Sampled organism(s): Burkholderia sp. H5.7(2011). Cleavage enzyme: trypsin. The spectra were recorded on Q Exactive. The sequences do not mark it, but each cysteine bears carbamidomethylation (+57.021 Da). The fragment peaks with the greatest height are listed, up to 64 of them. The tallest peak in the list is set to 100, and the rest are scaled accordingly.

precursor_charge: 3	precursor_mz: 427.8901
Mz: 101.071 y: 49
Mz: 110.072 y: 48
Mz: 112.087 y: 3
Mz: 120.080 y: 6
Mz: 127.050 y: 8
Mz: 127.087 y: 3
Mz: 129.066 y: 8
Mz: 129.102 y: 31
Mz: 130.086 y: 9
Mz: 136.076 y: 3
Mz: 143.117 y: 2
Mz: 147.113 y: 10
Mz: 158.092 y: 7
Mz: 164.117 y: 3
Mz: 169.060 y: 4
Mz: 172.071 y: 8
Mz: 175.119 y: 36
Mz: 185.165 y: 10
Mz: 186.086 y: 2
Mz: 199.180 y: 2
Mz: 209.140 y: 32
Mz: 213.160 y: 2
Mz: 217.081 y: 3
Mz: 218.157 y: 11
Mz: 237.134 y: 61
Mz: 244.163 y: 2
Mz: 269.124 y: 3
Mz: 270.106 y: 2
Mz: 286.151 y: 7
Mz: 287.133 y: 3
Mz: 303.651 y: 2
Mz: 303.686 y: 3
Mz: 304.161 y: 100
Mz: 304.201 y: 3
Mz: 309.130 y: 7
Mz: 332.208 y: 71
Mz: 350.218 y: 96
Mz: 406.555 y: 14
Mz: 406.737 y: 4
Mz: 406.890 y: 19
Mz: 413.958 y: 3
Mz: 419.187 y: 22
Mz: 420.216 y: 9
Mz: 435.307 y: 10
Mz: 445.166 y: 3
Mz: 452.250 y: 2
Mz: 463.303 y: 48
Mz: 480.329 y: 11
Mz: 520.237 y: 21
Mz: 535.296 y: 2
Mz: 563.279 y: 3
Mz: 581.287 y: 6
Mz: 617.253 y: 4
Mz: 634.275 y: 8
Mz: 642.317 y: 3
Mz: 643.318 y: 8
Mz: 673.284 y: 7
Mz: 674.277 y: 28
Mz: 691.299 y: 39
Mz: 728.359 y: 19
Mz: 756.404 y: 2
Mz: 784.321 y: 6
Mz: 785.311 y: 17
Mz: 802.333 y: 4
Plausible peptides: {"HVLIQGNTDER": "near certain"}
Modifications: none
Formula: C53H88N18O19
Precursor mass error: +0.9 ppm
Matched intensity: 75%
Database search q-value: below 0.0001
Measured neutral mass: 1280.648 Da
Order taken from the database: H1-V2
Peaks accounted for:
- 101.07: imm Q
- 110.07: imm H
- 112.09: imm R-NH3
- 158.09: y1-NH3
- 172.07: GN internal
- 175.12: y1
- 185.17: VL-CO internal
- 186.09: QG internal
- 209.14: a2
- 213.16: VL internal
- 217.08: TD internal
- 237.13: b2
- 286.15: y2-H2O
- 287.13: y2-NH3
- 304.16: y2
- 309.13: y5-NH3++
- 332.21: b3-H2O
- 350.22: b3
- 419.19: y3
- 435.31: a4
- 463.30: b4
- 520.24: y4
- 617.25: y5-NH3
- 634.28: y5
- 673.28: y6-H2O
- 674.28: y6-NH3
- 691.30: y6
- 802.33: y7-NH3